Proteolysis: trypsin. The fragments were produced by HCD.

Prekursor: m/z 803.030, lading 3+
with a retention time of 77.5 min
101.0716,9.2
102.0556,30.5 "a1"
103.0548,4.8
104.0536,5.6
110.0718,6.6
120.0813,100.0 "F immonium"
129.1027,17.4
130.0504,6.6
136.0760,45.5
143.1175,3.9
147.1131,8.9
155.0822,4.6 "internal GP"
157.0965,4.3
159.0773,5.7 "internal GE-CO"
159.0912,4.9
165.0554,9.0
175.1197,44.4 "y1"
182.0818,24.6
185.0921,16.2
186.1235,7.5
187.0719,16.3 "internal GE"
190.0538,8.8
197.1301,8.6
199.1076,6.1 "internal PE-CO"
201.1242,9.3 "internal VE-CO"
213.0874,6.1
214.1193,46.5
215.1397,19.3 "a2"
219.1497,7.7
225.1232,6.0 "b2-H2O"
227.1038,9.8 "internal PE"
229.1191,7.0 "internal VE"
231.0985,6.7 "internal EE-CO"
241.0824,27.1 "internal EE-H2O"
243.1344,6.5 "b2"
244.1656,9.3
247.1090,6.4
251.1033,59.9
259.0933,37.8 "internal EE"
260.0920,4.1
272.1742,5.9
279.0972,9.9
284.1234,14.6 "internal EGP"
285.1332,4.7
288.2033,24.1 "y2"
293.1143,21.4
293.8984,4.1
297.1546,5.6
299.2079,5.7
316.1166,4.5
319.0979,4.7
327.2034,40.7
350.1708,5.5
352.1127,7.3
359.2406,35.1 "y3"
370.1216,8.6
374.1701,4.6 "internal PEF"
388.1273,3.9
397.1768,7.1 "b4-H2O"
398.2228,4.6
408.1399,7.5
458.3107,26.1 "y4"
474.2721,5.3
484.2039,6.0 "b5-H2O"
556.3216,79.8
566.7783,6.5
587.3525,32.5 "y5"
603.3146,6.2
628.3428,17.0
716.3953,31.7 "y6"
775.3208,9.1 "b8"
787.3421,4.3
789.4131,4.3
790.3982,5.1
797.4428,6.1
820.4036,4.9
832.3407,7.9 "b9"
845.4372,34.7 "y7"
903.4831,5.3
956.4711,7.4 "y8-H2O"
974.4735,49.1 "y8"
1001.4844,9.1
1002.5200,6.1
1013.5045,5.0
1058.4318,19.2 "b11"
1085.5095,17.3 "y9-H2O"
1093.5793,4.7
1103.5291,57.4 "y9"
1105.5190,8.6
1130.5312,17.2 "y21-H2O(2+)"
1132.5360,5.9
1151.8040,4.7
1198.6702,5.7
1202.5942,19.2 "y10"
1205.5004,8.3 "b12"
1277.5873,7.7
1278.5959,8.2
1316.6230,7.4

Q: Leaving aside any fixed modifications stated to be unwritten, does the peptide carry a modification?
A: Yes, modified as follows: deamidation on Q1.

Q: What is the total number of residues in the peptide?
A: The peptide is 22 residues long.

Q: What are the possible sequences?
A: Q[Deamidated]LGDSSGEGPEFVEEEEEVALR - very strong, 99%

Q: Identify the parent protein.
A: Chromodomain-helicase-DNA-binding protein 4 (CHD4, Q14839), residues 81 to 102.

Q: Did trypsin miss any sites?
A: Count: 0.

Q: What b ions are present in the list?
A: b2, b8, b9, b11 and b12.